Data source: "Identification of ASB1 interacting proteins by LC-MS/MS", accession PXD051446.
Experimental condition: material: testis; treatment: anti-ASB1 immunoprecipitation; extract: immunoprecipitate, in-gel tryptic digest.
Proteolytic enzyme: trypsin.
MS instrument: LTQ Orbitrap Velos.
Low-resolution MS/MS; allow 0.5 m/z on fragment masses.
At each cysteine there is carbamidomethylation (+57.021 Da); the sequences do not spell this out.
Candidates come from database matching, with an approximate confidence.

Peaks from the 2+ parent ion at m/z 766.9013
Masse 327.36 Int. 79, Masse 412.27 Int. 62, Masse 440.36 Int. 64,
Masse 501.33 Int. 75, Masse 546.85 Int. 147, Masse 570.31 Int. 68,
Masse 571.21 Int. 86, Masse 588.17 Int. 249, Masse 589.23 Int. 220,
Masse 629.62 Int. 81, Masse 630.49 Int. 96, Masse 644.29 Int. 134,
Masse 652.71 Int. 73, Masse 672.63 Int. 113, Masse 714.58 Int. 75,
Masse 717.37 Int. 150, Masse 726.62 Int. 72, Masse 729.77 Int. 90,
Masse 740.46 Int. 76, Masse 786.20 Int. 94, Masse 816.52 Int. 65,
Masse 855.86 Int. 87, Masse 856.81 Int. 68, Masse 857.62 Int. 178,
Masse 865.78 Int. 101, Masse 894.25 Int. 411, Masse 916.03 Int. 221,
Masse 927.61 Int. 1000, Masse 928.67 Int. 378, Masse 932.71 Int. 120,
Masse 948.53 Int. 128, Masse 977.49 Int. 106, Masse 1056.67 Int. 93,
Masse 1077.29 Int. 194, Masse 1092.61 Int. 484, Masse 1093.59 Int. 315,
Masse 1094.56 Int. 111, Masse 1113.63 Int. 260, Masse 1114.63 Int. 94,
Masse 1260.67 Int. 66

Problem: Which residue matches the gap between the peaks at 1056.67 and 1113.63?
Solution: Between the peaks lies a gap of 56.96, matching glycine (G), for which the residue mass is 57.02.

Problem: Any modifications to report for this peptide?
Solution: No.

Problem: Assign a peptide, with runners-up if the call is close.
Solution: GNTFGEPLSELQIK (secure, 99%)

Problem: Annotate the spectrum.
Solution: 501.33: y4; 588.17: b6-H2O; 630.49: y5; 672.63: y12-H2O++; 717.37: y6; 816.52: b8; 927.61: y8; 928.67: y8 isotope; 1056.67: y9; 1113.63: y10; 1114.63: y10 isotope; 1260.67: y11

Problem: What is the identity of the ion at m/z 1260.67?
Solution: The m/z 1260.67 peak is y11, meaning the last 11 residues (FGEPLSELQIK), charge 1+.

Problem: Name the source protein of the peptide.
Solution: Centrosome and spindle pole associated protein 1 (Cspp1, B2RX88), residues 701 to 714.